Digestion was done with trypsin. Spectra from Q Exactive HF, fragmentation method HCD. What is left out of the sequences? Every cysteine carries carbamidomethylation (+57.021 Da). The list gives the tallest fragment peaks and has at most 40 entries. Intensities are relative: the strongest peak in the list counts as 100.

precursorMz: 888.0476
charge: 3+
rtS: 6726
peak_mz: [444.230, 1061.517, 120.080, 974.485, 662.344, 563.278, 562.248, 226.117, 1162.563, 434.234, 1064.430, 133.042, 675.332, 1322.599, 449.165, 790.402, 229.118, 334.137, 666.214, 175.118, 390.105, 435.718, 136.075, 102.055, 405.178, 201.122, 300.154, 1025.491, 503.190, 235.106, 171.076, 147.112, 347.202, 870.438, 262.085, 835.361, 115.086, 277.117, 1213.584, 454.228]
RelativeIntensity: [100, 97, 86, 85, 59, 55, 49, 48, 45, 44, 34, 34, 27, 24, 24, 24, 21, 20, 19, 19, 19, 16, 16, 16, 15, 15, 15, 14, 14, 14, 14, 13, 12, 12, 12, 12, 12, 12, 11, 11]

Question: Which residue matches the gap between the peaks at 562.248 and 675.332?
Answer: Observed difference: 113.084. Matching residue: leucine or isoleucine (L/I). Residue mass: 113.084.

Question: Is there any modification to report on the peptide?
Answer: No.

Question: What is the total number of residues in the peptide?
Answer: Residue count: 23.

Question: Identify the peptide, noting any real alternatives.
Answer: IDFGELCNDFECTSSPQVESTAR, probability 99%

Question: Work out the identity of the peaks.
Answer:
mz,ion
175.118,y1
347.202,y3
434.234,y4
563.278,y5
662.344,y6
790.402,y7
444.230,y8²⁺
974.485,y9
1061.517,y10
1162.563,y11
1322.599,y12
229.118,b2
562.248,b5
675.332,b6
835.361,b7
1064.430,b9
435.718,y8-NH3²⁺
201.122,a2
226.117,internal PQ
262.085,internal CT
277.117,internal FE
300.154,internal GEL
334.137,internal FGE
390.105,internal CND
449.165,internal DFGE
454.228,internal PQVE
503.190,internal LCND
102.055,E immonium
120.080,F immonium
133.042,C(cam) immonium